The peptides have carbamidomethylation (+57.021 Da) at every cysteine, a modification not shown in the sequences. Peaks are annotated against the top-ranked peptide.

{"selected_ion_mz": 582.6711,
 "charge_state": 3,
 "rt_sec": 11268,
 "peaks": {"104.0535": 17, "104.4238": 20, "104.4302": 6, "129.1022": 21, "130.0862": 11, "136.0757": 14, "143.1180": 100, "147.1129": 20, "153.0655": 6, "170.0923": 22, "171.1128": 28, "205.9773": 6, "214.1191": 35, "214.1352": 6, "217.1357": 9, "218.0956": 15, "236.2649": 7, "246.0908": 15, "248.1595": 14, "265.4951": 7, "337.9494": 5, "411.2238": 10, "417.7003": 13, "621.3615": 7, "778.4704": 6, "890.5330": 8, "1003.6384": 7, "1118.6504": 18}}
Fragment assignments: 147.1129 [y1]; 248.1595 [y2]; 411.2238 [y3]; 621.3615 [y5]; 890.5330 [y7]; 1003.6384 [y8]; 1118.6504 [y9]; 171.1128 [b2]; 129.1022 [y1-H2O]; 130.0862 [y1-NH3]; 143.1180 [a2]; 214.1191 [internal-VN]; 218.0956 [internal-NM-CO]; 246.0908 [internal-NM]; 104.0535 [M immonium]; 136.0757 [Y immonium]
Candidate peptides: {"GIVNMLDLLRPIYTK": 0.99}
Mods: none
Calculated mass: 1744.9910 Da
Share of listed intensity explained: 75%
Protein: S-adenosylmethionine synthase (metK, Q7WQX8)
Residues: 344-358
Taxon: Bordetella bronchiseptica
Observed mass: 1744.991 Da
Order not fixed by the main ion series: G1-I2, V3-L6, L9-R10, P11-I12

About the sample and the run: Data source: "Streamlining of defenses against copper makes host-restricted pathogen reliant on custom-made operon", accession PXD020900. Sample: Bordetella bronchiseptica. The sample: material: cells; medium: Stainer-Scholte medium. Digestion of the proteins employed trypsin. Measured on Q Exactive.